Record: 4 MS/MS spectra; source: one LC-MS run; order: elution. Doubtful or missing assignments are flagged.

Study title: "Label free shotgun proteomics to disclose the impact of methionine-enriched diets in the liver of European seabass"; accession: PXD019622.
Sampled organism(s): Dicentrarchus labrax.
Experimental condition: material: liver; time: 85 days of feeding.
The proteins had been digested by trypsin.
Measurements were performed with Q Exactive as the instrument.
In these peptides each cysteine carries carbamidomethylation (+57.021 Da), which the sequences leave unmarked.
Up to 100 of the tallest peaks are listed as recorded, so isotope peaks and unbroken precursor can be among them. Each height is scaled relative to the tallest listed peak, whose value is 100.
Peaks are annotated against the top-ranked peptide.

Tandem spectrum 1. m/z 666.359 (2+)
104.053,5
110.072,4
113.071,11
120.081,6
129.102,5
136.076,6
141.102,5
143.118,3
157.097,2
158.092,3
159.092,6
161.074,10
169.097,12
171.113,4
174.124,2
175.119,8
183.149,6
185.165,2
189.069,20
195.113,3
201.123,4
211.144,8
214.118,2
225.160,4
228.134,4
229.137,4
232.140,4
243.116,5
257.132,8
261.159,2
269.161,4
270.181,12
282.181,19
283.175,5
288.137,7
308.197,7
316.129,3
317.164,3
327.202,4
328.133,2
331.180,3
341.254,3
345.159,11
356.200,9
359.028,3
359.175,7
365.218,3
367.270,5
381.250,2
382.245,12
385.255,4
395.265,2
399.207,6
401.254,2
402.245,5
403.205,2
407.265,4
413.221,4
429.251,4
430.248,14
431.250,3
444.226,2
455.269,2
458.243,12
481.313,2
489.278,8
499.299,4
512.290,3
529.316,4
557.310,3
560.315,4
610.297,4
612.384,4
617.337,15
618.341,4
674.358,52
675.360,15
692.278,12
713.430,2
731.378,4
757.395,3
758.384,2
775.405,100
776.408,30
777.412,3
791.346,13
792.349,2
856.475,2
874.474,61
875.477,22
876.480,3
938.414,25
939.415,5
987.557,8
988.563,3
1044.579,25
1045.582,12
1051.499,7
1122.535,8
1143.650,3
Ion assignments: -
Ranked matches: unidentified
Measured neutral mass: 1330.703 Da
Part of the spectrum fits: LPAIFVCENNR (2+, m/z 666.84): 175.119 y1, 211.144 b2, 282.181 b3, 395.265 b4, 403.205 y3, 692.278 y5, 791.346 y6, 938.414 y7, 1051.499 y8, 1122.535 y9

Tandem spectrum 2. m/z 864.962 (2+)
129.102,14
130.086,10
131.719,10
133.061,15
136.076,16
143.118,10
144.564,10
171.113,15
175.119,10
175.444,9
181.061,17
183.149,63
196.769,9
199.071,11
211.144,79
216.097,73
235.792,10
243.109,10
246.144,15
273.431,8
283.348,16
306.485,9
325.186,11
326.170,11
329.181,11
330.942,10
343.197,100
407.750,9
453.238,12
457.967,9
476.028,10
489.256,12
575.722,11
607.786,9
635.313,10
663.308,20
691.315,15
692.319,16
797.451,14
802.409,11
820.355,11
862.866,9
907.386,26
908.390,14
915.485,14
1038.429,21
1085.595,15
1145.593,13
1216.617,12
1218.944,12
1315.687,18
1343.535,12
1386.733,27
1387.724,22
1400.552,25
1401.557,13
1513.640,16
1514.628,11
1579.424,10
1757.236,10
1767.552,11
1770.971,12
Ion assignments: -
Ranked matches: not identified
Measured neutral mass: 1727.909 Da

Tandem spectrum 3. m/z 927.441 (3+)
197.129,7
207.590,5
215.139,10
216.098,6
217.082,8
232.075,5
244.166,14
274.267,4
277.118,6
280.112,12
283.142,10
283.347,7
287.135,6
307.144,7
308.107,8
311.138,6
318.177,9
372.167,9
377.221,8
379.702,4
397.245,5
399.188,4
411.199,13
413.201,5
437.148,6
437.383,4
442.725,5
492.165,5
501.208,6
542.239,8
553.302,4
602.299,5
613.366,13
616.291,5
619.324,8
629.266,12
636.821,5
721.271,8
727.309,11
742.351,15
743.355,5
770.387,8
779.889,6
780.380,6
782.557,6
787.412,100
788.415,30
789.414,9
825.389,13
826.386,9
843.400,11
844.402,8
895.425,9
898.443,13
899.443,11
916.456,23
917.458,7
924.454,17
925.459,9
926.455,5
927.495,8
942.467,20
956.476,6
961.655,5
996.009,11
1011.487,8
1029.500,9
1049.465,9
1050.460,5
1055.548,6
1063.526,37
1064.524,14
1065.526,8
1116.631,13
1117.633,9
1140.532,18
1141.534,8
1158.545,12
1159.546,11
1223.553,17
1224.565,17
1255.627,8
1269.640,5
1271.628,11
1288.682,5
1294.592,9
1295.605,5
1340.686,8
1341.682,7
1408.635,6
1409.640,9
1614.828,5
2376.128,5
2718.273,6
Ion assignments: -
Ranked matches: unassigned
Measured neutral mass: 2779.301 Da

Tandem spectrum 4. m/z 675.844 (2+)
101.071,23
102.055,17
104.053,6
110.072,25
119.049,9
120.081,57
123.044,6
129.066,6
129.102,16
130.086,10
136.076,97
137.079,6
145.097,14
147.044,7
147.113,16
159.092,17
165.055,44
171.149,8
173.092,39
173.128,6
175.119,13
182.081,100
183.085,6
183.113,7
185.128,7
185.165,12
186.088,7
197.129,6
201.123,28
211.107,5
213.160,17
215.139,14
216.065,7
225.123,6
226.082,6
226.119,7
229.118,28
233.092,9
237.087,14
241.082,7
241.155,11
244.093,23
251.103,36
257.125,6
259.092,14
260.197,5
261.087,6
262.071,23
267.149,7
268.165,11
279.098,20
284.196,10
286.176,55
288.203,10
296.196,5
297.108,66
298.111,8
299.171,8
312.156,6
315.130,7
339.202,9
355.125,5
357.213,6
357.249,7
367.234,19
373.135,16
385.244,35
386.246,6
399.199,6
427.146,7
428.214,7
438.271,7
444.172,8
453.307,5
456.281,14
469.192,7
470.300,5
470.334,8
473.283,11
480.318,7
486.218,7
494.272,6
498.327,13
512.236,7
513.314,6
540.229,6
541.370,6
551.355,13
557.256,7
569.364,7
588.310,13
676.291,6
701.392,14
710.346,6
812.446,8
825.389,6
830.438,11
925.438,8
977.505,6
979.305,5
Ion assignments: 101.071 Imm-Q, 120.081 Imm-F, 175.119 y1, 197.129 b2-H2O, 215.139 b2, 268.165 b3-H2O, 286.176 b3, 339.202 b4-H2O, 357.213 b4, 470.300 b5, 541.370 a6, 551.355 b6-H2O, 569.364 b6
Ranked matches:
* TLAALVDFCQGR (65%)
Measured neutral mass: 1349.673 Da